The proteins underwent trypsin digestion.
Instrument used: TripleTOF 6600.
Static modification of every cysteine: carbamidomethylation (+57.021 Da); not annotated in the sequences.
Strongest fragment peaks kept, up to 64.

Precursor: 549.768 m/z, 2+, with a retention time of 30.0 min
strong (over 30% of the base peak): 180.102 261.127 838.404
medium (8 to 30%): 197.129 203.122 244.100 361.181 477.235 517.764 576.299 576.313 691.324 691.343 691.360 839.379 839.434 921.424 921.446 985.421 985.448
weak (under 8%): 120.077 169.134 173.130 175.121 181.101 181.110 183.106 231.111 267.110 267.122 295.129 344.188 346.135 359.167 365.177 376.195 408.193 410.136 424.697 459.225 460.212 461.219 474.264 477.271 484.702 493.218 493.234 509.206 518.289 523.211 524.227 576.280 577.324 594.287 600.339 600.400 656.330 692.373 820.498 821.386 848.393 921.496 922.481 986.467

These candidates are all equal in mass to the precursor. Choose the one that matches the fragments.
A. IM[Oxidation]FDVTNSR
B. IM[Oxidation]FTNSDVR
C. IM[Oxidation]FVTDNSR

Option A. b and y ion matches: 11 for A, 7 for B and 8 for C.

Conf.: almost certain
Peaks accounted for:
175.121 y1
197.129 b2-CH4SO
261.127 b2
359.167 y3-NH3
376.195 y3
408.193 b3
410.136 internal M[Oxidation]FD
459.225 y4-H2O
460.212 y4-NH3
461.219 y8-CH4SO 2+
477.235 y4
484.702 y8-NH3 2+
493.218 y8 2+
509.206 internal M[Oxidation]FDV
517.764 precursor-CH4SO 2+
523.211 b4
576.313 y5
577.324 y5 isotope
691.343 y6
821.386 y7-NH3
838.404 y7
921.446 y8-CH4SO
985.448 y8
986.467 y8 isotope